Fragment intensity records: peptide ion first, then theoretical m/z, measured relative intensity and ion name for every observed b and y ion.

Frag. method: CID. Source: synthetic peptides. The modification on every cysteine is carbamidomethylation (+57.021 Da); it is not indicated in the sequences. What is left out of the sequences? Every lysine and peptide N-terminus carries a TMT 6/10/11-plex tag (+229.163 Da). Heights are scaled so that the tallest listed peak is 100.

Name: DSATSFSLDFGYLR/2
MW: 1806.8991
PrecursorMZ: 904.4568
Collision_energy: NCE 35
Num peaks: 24
345.197 8 b1
432.229 6 b2
485.753 1 y8++
503.266 7 b3
508.288 2 y4
604.314 7 b4
655.356 100 y5
691.346 8 b5
770.383 5 y6
838.414 8 b6
883.467 3 y7
925.446 7 b7
970.499 7 y8
1038.531 4 b8
1117.568 7 y9
1153.557 76 b9
1204.600 8 y10
1300.626 3 b10
1305.647 7 y11
1357.647 4 b11
1376.684 4 y12
1463.717 11 y13
1520.711 3 b12
1633.795 3 b13

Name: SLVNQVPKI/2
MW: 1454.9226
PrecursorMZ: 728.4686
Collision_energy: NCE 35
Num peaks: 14
317.202 9 b1
430.286 19 b2
489.360 3 y2
529.355 21 b3
586.413 100 y3
643.398 13 b4
662.921 20 b8++
685.481 17 y4
771.456 37 b5
813.540 7 y5
870.525 57 b6
927.582 21 y6
1026.651 10 y7
1139.735 4 y8

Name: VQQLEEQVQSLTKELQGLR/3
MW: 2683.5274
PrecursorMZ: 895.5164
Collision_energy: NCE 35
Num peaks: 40
329.239 23 b1
345.224 11 y3
358.208 9 y6++
457.297 26 b2
473.283 20 y4
536.837 3 y7++
585.356 43 b3
586.367 46 y5
587.361 26 y8++
643.903 23 y9++
687.419 34 y10++
698.440 31 b4
715.410 34 y6
751.449 23 y11++
800.983 51 y12++
827.482 94 b5
865.012 94 y13++
929.533 57 y14++
956.525 31 b6
985.570 43 b13++
994.055 63 y15++
1050.091 43 b14++
1050.597 49 y16++
1072.668 14 y7
1084.584 40 b7
1106.633 54 b15++
1114.626 34 y17++
1170.662 91 b16++
1173.715 23 y8
1178.655 51 y18++
1183.652 37 b8
1199.173 14 b17++
1255.715 100 b18++
1286.799 11 y9
1311.711 9 b9
1373.831 20 y10
1501.890 11 y11
1511.827 6 b11
1600.958 6 y12
1612.874 9 b12

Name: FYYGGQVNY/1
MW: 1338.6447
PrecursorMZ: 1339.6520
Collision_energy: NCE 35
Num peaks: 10
377.239 2 b1
540.302 23 b2
703.365 27 b3
760.387 17 b4
800.357 2 y7
817.408 17 b5
945.467 100 b6
963.421 6 y8
1044.535 87 b7
1158.578 78 b8

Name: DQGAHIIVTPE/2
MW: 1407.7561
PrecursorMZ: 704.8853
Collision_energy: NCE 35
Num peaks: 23
245.113 30 y2
345.197 6 b1
346.161 19 y3
369.690 49 b5++
426.232 79 b6++
445.229 1 y4
468.761 10 y9++
473.256 1 b2
482.774 51 b7++
530.277 2 b3
532.309 58 b8++
532.790 60 y10++
558.313 4 y5
582.832 100 b9++
601.314 10 b4
631.359 6 b10++
738.373 13 b5
808.456 1 y7
851.457 19 b6
964.541 22 b7
1063.610 29 b8
1064.573 25 y10
1164.657 28 b9

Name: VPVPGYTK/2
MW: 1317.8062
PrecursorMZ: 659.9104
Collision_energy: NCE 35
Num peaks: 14
329.239 45 b1
376.276 19 y1
397.734 11 y5++
426.291 3 b2
477.323 5 y2
495.795 1 y7++
525.360 17 b3
640.387 2 y3
697.408 3 y4
794.461 46 y5
842.497 2 b6
893.529 2 y6
943.545 16 b7
990.582 100 y7

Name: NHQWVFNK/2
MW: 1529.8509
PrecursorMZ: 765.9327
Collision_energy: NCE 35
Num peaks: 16
344.213 40 b1
376.276 39 y1
481.272 40 b2
490.319 32 y2
578.298 3 b7++
594.330 16 y7++
609.331 95 b3
637.387 100 y3
736.456 77 y4
795.410 50 b4
894.478 56 b5
922.535 98 y5
1041.547 29 b6
1050.593 44 y6
1155.590 23 b7
1187.652 34 y7

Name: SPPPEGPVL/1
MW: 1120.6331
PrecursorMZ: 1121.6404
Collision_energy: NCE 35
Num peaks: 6
611.340 7 y6
708.393 15 y7
737.403 9 b5
794.425 3 b6
805.445 100 y8
990.546 7 b8